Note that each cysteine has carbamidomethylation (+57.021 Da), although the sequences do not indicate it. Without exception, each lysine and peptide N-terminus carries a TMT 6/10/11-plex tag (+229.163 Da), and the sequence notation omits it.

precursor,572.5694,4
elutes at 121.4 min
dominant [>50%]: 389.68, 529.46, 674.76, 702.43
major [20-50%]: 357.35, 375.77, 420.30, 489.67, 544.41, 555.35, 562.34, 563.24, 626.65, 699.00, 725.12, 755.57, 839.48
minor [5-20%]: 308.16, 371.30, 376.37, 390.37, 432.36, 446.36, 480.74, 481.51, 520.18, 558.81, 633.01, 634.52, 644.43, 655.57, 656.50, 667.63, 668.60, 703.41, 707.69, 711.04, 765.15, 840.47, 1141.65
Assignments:
m/z 702.43: y5
m/z 839.48: y6
m/z 420.30: y6++
m/z 655.57: y10++
m/z 699.00: y11++
m/z 755.57: y12++
m/z 544.41: b4
m/z 389.68: b6++
m/z 446.36: b7++
m/z 489.67: b8++
m/z 1141.65: b9
m/z 668.60: b11++
m/z 725.12: b12++
m/z 529.46: b13+++
m/z 634.52: b15+++
m/z 667.63: b16+++
m/z 555.35: y4-H2O
m/z 562.34: b9-H2O++
m/z 703.41: y5 isotope
m/z 840.47: y6 isotope
Suggested sequence: ISGGPHISYPPLHEWVLR
Estimated probability: 99%
Close rivals: none in contention
Modifications: only the fixed ones
Mass error: +0.4 ppm
Matched intensity: 58%
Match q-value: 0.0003
Protein match: Melanoma-associated antigen 3 (MAGEA3, P43357)
Residues: 293-310
Species: Homo sapiens
Precursor neutral mass: 2286.248 Da
Stretches of unproven order: I1-G4, P5-H6, E14-W15, L17-R18

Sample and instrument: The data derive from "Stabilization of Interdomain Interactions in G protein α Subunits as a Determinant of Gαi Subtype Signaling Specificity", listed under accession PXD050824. Organism: Homo sapiens. Proteins were cut into peptides with trypsin. Fragmentation by CID; spectra measured on Orbitrap Fusion. MS2 resolution: low (0.5 m/z tolerance).